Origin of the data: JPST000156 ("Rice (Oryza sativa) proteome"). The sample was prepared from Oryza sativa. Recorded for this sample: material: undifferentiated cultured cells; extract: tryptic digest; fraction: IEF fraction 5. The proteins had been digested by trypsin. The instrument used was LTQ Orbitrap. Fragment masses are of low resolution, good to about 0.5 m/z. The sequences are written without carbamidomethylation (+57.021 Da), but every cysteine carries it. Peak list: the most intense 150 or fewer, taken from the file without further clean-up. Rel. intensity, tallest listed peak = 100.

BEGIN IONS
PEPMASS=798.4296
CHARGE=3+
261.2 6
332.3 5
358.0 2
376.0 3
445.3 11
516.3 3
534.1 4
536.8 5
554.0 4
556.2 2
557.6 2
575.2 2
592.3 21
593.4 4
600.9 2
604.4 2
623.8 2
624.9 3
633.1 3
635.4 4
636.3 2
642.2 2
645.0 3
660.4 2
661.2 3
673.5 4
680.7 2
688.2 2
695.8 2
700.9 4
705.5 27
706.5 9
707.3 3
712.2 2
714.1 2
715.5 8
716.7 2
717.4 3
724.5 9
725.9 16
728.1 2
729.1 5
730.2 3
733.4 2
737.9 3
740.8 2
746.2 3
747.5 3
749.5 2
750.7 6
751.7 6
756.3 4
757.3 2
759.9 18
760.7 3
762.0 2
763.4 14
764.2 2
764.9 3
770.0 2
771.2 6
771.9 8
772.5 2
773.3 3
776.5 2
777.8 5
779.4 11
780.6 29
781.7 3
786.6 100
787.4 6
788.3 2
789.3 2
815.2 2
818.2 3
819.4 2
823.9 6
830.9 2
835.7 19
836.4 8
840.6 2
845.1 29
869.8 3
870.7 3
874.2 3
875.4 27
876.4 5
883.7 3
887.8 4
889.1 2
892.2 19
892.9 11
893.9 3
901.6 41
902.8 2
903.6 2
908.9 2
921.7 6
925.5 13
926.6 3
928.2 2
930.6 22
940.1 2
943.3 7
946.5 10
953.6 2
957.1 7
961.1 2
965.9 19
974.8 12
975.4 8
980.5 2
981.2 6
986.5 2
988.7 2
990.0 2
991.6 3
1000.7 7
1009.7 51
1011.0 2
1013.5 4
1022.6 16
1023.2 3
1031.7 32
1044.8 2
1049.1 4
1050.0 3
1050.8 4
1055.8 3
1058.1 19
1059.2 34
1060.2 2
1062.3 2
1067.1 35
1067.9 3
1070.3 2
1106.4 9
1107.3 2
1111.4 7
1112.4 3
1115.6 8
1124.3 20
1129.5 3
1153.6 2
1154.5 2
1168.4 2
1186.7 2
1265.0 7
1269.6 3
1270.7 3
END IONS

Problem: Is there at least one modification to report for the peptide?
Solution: No modifications to list.

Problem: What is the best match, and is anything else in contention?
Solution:
1. EFVGTGRPVWGTCAGLIFLANK (0.99)

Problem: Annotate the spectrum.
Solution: 261.2: y2, 332.3: y3, 445.3: y4, 592.3: y5, 705.5: y6, 875.4: y8, 946.5: y9, 1106.4: y10, 725.9: y13²⁺, 930.6: y17²⁺, 1009.7: y19²⁺, 1059.2: y20²⁺, 747.5: b7, 1129.5: b10, 724.5: b13²⁺, 759.9: b14²⁺, 845.1: b16²⁺, 901.6: b17²⁺, 975.4: b18²⁺, 1031.7: b19²⁺, 1067.1: b20²⁺, 1124.3: b21²⁺, 925.5: b9-H2O, 779.4: b15-H2O²⁺, 965.9: b18-H2O²⁺, 1022.6: b19-H2O²⁺, 1058.1: b20-H2O²⁺, 593.4: y5 M+1, 706.5: y6 M+1, 876.4: y8 M+1, 926.6: b9-H2O M+1, 1107.3: y10 M+1

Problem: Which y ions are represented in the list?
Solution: y2, y3, y4, y5, y6, y8, y9, y10, y13, y17, y19 and y20.

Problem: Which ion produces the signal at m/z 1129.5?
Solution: m/z 1129.5 corresponds to b10, i.e. the first 10 residues (EFVGTGRPVW), charge 1+.

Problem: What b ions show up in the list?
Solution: b7, b10, b13, b14, b16, b17, b18, b19, b20 and b21.